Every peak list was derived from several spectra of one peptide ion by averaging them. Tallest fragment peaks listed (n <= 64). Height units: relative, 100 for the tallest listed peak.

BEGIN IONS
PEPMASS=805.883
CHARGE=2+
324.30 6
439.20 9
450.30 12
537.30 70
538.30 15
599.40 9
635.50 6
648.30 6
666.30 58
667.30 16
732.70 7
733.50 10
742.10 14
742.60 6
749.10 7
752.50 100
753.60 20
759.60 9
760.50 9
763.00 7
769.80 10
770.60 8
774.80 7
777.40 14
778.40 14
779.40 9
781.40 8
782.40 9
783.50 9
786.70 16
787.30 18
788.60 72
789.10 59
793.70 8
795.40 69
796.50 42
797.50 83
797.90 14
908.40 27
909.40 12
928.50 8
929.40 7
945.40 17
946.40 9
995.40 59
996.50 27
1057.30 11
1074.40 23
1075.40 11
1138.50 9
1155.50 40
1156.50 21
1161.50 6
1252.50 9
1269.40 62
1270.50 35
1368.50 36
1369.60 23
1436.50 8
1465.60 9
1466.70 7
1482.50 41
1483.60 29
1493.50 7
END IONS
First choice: KNVNC[+57.0215]SIEESFQR 99%
Modifications: carbamidomethylation on C5; Formula: C66H107N21O24S; Monoisotopic mass: 1609.7519 Da; Share of listed intensity explained: 61%; Bond coverage: 11 of 12; From protein: Hydroxymethylglutaryl-CoA lyase, mitochondrial (Hmgcl, P97519); Position in protein: 137-149; Protein's organism: Rattus norvegicus; Residues the ladder does not order: F11-Q12
What each peak is:
324.30  b3-H2O+
439.20  b4-NH3+
450.30  y3+
537.30  y4+
538.30  y4+ isotope
635.50  y10++
648.30  y5-H2O+
666.30  y5+
667.30  y5+ isotope
732.70  y12-H2O++
742.10  y12++
777.40  y6-H2O+
795.40  y6+
796.50  y6+ isotope
908.40  y7+
909.40  y7+ isotope
945.40  b8+
946.40  b8+ isotope
995.40  y8+
996.50  y8+ isotope
1074.40  b9+
1075.40  b9+ isotope
1138.50  y9-NH3+
1155.50  y9+
1156.50  y9+ isotope
1161.50  b10+
1252.50  y10-NH3+
1269.40  y10+
1270.50  y10+ isotope
1368.50  y11+
1369.60  y11+ isotope
1436.50  b12+
1465.60  y12-NH3+
1466.70  y12-NH3+ isotope
1482.50  y12+
1483.60  y12+ isotope

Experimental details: Organism: Rattus norvegicus. Fragmentation | CID. The fragment scans are low resolution (about ±0.5 m/z).